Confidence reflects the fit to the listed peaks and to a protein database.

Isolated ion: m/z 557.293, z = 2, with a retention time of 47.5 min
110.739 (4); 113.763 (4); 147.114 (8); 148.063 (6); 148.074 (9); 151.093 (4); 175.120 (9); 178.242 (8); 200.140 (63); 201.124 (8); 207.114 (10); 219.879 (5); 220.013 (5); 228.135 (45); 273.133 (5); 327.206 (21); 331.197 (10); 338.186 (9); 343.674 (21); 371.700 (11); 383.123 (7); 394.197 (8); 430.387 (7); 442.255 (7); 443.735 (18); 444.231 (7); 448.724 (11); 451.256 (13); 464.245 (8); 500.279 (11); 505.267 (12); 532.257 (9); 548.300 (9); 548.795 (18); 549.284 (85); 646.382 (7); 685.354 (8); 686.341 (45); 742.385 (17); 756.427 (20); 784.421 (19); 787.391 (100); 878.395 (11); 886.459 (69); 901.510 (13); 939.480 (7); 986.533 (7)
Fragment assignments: 787.391 y6+; 549.284 y4+; 886.459 y7+; 200.140 a2+; 228.135 b2+; 686.341 y5+; 343.674 y5++; 327.206 b3+; 548.795 prec-NH3++; 443.735 y7++; 500.279 y8++; 175.120 y1+; 338.186 y2+; 532.257 y4-NH3+; 548.300 prec-H2O++; 394.197 y6++; 201.124 internal VT; 939.480 b8+
Sequences that fit:
- NLVTHPNYR, high
Molecular formula: C49H76N16O14
Matched intensity: 68%
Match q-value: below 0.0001
From protein: Piwi domain-containing protein (csr-1, H2KZD5)
Position in protein: 660-668
Order taken from the database: P6-N7

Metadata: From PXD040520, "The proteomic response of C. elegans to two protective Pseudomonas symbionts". Sample from Caenorhabditis elegans. The study asks how two protective Pseudomonas isolates from the natural C. elegans microbiota change the host proteome. Wild-type worms were raised on peptone-free medium plates with lawns of P. lurida MYb11, P. fluorescens MYb115 or the control E. coli OP50, and were harvested as young adults, with four biological replicates per diet. Recorded for this sample: material: whole body; genotype: wild type; treatment: Pseudomonas lurida MYb11; time: 12 h post L4 (young adult); medium: peptone-free medium plates. Proteins were subjected to digestion with trypsin. Data were collected with HCD fragmentation on Orbitrap Fusion Lumos.